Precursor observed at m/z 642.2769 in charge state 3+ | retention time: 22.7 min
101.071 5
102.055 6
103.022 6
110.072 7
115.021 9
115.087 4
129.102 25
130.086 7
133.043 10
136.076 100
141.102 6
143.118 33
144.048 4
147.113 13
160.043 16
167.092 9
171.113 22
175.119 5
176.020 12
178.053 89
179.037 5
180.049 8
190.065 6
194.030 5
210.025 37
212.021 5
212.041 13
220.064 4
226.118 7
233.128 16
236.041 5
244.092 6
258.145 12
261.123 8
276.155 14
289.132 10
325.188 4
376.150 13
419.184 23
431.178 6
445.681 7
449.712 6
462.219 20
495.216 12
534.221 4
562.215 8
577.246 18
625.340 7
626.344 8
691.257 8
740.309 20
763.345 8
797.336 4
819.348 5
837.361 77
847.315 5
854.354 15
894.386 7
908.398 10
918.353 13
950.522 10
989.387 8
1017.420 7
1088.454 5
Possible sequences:
  VAAGH[+57.0215]NSC[+57.0215]YAPYDGEEK: 65%
Precursor neutral mass: 1923.809 Da
What each peak is:
102.055	immonium E
110.072	immonium H
129.102	y1-H2O
130.086	y1-NH3
133.043	immonium C(cam)
136.076	immonium Y
143.118	a2
147.113	y1
171.113	b2
233.128	int. PY-CO
258.145	y2-H2O
261.123	int. PY
276.155	y2
376.150	int. PYD
419.184	y7 2+
462.219	y4
562.215	int. PYDGE
577.246	y5
691.257	int. PYDGEE
740.309	y6
819.348	y7-H2O
837.361	y7
854.354	b8
908.398	y8
1017.420	b9
1088.454	b10

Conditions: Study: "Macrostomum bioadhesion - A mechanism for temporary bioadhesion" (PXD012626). This one is from Macrostomum lignano. Recorded for this sample: strain: DV1; material: adhesive footprints. The proteins underwent trypsin digestion. Instrument = Q Exactive; fragmentation = HCD.